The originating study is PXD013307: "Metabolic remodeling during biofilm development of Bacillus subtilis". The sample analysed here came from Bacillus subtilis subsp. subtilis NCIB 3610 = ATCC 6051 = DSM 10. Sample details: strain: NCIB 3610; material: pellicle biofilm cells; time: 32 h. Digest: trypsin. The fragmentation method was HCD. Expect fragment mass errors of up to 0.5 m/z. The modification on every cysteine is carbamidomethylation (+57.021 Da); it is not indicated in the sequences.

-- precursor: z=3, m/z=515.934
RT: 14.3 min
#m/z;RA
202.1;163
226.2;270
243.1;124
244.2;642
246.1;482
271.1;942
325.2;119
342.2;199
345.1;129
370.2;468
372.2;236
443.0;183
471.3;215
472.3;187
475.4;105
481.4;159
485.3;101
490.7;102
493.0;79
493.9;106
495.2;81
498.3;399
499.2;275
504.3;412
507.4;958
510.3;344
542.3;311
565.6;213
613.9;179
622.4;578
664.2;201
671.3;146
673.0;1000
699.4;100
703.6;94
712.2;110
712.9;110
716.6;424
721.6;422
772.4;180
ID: NSTNDNKTEAVKPK
Confidence in the match: 0.99
PTMs: none | Monoisotopic mass: 1544.7794 Da | Backbone bonds with an ion: 10 of 13 | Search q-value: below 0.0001 | Species: Bacillus subtilis
Matched peaks: 202.1: b2; 244.2: y2; 372.2: y3; 471.3: y4; 493.9: b9-H2O++; 542.3: y5; 565.6: y10++; 622.4: y11++; 671.3: y6; 673.0: y12++; 716.6: y13++; 772.4: y7